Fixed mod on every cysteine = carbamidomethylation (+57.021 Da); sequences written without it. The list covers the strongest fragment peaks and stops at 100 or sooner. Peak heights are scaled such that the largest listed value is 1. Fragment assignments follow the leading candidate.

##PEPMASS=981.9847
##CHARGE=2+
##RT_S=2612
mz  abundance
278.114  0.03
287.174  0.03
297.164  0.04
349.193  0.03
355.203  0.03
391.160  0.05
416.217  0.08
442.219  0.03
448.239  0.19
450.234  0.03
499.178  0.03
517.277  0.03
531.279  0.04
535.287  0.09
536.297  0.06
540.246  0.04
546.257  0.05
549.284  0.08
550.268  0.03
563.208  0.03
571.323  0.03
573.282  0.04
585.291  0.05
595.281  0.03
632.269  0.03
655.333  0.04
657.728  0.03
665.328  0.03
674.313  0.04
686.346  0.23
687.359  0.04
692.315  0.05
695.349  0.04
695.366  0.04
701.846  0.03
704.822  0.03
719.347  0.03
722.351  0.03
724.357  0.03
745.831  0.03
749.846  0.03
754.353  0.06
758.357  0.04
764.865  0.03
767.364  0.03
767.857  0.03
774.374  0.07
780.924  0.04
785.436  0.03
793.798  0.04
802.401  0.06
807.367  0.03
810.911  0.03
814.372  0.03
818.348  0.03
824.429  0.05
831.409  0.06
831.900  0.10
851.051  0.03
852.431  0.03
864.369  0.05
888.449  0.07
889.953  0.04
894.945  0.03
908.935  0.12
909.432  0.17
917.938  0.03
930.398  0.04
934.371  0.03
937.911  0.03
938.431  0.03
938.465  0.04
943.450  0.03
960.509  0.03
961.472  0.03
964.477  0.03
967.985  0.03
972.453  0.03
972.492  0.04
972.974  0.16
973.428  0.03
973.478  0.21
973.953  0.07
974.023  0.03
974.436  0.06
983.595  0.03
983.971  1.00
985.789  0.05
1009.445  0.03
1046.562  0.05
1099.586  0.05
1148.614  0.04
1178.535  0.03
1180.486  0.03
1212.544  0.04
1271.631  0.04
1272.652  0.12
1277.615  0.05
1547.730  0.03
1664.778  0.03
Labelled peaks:
686.35	y6
973.48	parent-NH3 2+
448.24	y4
909.43	b16 2+ iso1
972.97	parent-H2O 2+
908.94	b16 2+
416.22	b4
549.28	y5
774.37	y13 2+
831.41	y14 2+
546.26	b5-NH3
1277.62	b11
692.32	b6
1099.59	y9
864.37	b8
391.16	NFE internal
531.28	y5-H2O
674.31	b6-H2O
1271.63	y11
758.36	b13 2+
938.47	y16 2+
749.85	b13-NH3 2+
1547.73	y13
1178.54	b10
Interpretation: STINFEGN(deam)KWVHTSVDK
Probability: 0.98
Modifications: deamidation on N8 | Chemical formula: C87H131N23O29 | Error: +3.3 ppm | Share of listed intensity explained: 34% | Cleavages seen: 10 of 16 | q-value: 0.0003 | Measured neutral mass: 1961.955 Da | Order not fixed by the main ion series: T2-I3, F5-E6, G7-N8, K9-W10, S14-D16

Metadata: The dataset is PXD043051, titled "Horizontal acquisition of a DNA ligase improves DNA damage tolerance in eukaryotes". Origin (species): Adineta vaga. Sample conditions: material: whole animal soluble protein extract. Cleavage enzyme: trypsin. MS/MS acquired on timsTOF Pro.